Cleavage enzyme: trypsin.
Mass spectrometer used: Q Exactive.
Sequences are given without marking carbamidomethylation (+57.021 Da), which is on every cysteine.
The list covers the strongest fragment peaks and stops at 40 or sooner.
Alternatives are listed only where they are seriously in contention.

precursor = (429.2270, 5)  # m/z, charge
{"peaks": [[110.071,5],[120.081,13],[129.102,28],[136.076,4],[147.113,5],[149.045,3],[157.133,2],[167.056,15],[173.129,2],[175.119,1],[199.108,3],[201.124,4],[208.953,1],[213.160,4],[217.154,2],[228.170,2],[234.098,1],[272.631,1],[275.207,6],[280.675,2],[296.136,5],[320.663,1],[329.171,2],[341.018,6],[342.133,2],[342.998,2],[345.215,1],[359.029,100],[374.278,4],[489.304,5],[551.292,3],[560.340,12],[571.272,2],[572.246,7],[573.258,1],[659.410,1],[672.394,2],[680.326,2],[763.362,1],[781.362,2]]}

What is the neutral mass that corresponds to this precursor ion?
Evaluating 5 × (m/z − 1.00728) gives 2141.099 Da.

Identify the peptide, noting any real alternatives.
GTHFEIEVKPEDTVADVKK
Estimated probability: 0.99

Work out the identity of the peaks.
imm H at 110.07, imm F at 120.08, y1-H2O at 129.10, y1 at 147.11, y2 at 275.21, y5^2 at 280.68, b3 at 296.14, internal-PED at 342.13, y3 at 374.28, y4 at 489.30, y10^2 at 551.29, y5 at 560.34, b5 at 572.25, y6 at 659.41

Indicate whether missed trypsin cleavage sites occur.
The sequence shows 1: after K18.

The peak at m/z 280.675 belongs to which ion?
The identity of the m/z 280.675 peak is y5^2: the last 5 residues (ADVKK), charge 2+.

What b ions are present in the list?
b3 and b5.

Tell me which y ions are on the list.
y1, y2, y3, y4, y5, y6 and y10.